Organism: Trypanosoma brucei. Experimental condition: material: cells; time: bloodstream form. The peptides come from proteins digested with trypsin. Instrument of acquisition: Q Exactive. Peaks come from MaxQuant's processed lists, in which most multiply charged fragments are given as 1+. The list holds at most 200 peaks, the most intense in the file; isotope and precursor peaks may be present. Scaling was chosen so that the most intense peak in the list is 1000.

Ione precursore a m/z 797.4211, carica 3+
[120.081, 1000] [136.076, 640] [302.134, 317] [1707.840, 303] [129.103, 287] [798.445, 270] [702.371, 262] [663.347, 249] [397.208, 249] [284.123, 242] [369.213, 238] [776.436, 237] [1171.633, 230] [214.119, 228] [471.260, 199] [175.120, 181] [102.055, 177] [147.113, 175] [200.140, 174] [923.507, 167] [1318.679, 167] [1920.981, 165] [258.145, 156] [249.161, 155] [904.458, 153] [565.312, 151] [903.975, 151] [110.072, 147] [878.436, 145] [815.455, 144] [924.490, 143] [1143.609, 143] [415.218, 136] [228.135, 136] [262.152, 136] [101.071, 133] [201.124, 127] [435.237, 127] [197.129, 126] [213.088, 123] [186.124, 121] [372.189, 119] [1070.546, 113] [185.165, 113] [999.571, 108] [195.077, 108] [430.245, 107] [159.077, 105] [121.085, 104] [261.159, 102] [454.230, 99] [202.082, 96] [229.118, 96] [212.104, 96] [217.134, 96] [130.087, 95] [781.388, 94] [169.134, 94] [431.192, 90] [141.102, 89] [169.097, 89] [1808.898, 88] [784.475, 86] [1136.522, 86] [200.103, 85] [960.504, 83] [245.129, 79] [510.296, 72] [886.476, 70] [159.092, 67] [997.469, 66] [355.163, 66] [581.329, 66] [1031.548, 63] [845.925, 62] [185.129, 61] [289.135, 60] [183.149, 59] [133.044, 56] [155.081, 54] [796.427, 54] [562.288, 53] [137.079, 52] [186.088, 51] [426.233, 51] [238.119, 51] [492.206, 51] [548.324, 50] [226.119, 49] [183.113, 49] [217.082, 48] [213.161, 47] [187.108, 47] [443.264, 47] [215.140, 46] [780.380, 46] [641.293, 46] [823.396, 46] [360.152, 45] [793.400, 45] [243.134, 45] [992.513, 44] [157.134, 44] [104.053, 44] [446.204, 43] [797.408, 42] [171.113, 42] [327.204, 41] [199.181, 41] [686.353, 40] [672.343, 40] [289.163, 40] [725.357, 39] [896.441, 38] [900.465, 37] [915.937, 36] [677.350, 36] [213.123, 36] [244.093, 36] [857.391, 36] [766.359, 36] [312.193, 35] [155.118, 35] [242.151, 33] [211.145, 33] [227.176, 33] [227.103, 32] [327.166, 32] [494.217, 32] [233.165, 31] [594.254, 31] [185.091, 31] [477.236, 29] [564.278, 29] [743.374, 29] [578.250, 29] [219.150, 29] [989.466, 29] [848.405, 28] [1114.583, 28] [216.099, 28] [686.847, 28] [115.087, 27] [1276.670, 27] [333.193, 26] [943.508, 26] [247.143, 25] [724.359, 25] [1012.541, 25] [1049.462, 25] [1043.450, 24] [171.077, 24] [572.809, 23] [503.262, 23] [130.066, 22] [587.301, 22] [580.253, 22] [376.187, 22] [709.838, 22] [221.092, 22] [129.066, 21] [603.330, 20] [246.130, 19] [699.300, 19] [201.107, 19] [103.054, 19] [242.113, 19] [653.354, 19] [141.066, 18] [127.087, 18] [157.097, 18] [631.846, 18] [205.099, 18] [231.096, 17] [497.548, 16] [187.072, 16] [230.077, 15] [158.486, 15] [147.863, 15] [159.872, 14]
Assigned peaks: imm(H) (110.072); imm(F) (120.081); imm(F)+i (121.085); imm(Y) (136.076); imm(Y)+i (137.079); b2-H2O (141.066); b2 (159.077); y1 (175.120); b3 (258.145); y2 (289.163); int. NVI (327.204); b4-NH3 (355.163); b4 (372.189); y7-NH3²⁺ (435.237); a5 (443.264); b5-NH3 (454.230); b5 (471.260); y4 (565.312); y5 (702.371); y6 (815.455); y15-NH3²⁺ (845.925); y7 (886.476); y16²⁺ (903.975); b18-H2O²⁺ (904.458); y17²⁺ (960.504); y8 (999.571); y9 (1114.583); y10 (1171.633); b13 (1276.670); y11 (1318.679); y15 (1707.840); b18-NH3 (1808.898)
Peptide call: TGVNVIVSNSTFGDLALHYLNR, 99%
Calculated mass: 2389.2390 Da | Mass error: +1.0 ppm | Matched intensity: 34% | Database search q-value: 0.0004 | Observed mass: 2389.241 Da